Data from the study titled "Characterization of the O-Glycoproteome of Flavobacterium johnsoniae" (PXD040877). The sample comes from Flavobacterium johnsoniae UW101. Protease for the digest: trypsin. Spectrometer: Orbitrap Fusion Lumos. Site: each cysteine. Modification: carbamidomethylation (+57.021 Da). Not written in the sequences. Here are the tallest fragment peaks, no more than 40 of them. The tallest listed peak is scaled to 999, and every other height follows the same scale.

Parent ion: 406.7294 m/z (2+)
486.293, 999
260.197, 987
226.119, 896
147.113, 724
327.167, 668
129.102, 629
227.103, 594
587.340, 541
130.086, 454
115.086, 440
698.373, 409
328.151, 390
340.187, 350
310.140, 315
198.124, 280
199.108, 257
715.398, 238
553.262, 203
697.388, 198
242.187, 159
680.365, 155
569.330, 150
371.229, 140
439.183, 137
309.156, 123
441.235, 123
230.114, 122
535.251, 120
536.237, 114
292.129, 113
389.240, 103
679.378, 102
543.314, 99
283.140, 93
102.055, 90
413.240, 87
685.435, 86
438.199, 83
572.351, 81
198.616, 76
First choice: PQTPEIK
Chance of being right: 0.75
Other possibilities: PQTPELK (prob. 0.25)
Precursor neutral mass: 811.444 Da
Fragment assignments, assuming the first: 102.055 is E immonium | 129.102 is y1-H2O | 130.086 is y1-NH3 | 147.113 is y1 | 198.124 is a2 | 199.108 is TP internal | 226.119 is b2 | 227.103 is PE internal | 230.114 is QT internal | 242.187 is y2-H2O | 260.197 is y2 | 309.156 is b3-H2O | 310.140 is b3-NH3 | 327.167 is b3 | 328.151 is TPE internal | 340.187 is PEI internal | 371.229 is y3-H2O | 389.240 is y3 | 441.235 is TPEI internal | 486.293 is y4 | 535.251 is b5-H2O | 536.237 is b5-NH3 | 553.262 is b5 | 569.330 is y5-H2O | 587.340 is y5 | 697.388 is y6-H2O | 698.373 is y6-NH3 | 715.398 is y6